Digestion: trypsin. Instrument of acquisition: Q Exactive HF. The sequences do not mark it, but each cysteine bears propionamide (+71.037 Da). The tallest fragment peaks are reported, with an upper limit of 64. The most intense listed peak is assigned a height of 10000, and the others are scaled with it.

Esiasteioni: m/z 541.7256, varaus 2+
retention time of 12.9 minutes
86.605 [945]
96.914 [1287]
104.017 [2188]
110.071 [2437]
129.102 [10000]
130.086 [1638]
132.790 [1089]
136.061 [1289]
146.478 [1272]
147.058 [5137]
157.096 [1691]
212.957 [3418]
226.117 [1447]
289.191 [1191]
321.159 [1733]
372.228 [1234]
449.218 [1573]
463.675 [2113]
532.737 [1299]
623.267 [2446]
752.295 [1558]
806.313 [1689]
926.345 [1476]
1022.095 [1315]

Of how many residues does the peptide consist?
9 residues long.

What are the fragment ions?
129.102 a2 | 130.086 y1-17 | 157.096 b2 | 321.159 y2 | 449.218 y4 | 463.675 y7(2+) | 623.267 y5 | 752.295 y6 | 926.345 y7

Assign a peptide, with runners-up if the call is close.
1) GVCECGACK, probability 0.99

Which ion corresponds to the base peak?
The ion a2 gives the peak at m/z 129.102; it corresponds to the first 2 residues (GV), charge 1+, minus CO.